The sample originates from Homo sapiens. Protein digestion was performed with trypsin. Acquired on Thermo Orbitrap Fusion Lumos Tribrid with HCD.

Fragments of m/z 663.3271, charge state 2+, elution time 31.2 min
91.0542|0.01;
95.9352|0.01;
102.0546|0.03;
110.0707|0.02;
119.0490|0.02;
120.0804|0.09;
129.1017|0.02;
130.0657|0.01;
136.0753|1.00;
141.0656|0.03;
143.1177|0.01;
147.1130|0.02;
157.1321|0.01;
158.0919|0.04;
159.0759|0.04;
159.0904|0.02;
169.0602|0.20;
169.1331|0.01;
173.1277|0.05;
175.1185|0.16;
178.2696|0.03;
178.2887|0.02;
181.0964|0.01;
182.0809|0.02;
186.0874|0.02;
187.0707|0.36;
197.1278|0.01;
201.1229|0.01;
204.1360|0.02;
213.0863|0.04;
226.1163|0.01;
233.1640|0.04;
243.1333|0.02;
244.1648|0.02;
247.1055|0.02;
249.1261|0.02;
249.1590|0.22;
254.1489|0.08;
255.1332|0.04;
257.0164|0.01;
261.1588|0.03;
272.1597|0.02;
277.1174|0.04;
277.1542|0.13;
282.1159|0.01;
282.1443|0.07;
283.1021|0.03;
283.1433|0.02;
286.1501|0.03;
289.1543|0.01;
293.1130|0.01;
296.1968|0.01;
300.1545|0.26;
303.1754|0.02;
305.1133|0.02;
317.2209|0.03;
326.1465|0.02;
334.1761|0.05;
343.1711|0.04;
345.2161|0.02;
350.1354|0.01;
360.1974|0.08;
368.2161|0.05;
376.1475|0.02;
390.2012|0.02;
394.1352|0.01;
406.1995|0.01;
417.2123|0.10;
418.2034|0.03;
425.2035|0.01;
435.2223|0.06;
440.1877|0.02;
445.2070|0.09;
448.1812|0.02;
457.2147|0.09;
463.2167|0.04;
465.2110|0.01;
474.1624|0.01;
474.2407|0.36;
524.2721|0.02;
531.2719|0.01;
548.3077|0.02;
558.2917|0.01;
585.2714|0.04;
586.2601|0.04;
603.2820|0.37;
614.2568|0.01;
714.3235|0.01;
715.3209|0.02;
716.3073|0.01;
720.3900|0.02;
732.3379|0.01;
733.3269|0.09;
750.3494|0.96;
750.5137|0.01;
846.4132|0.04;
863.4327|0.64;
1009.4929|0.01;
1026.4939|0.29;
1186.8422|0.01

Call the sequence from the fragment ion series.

At charge 2+, a precursor m/z of 663.3271 gives a neutral mass of 1324.640 Da.

From a start of water plus a proton (19.018), the y ions read from the C-terminal end:
y1 175.1185: +156.1007 = R
y2 303.1754: +128.0569 = Q
y3 360.1974: +57.0220 = G
y4 474.2407: +114.0433 = N
y5 603.2820: +129.0413 = E
y6 750.3494: +147.0674 = F
y7 863.4327: +113.0833 = L/I
y8 1026.4939: +163.0612 = Y
Subtract the last y ion from the whole peptide (MH+): 299.15 = a gap, perhaps L/I + W

We read the b series from the N-terminus, starting from a proton (1.007):
b? 187.0707: +186.0634 = a gap, perhaps W, or A + D, or E + G
b? 300.1545: +113.0838 = L/I
b? 463.2167: +163.0622 = Y

From these steps alone: [186.0634]LYLFENGQR. Read L as L or I.

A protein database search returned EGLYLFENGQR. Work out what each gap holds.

EG accounts for the 186.0634 gap (calc. 186.064).
Calculated mass 1324.641 Da; observed 1324.640 Da.

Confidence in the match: 99%
Fragment matches: 175.1185 is y1, 303.1754 is y2, 360.1974 is y3, 474.2407 is y4, 603.2820 is y5, 750.3494 is y6, 863.4327 is y7, 1026.4939 is y8, 187.0707 is b2, 300.1545 is b3, 463.2167 is b4, 158.0919 is y1-NH3, 286.1501 is y2-NH3, 343.1711 is y3-NH3, 457.2147 is y4-NH3, 585.2714 is y5-H2O, 586.2601 is y5-NH3, 732.3379 is y6-H2O, 733.3269 is y6-NH3, 846.4132 is y7-NH3, 169.0602 is b2-H2O, 282.1443 is b3-H2O, 445.2070 is b4-H2O, 558.2917 is b5-H2O, 102.0546 is a1, 159.0759 is a2, 272.1597 is a3, 435.2223 is a4, 186.0874 is internal-GQ, 233.1640 is internal-LF-CO, 249.1590 is internal-LY-CO, 261.1588 is internal-LF, 277.1174 is internal-FE, 277.1542 is internal-LY, 334.1761 is internal-GLY, 390.2012 is internal-LFE, 448.1812 is internal-FENG, 120.0804 is imm(F), 136.0753 is imm(Y)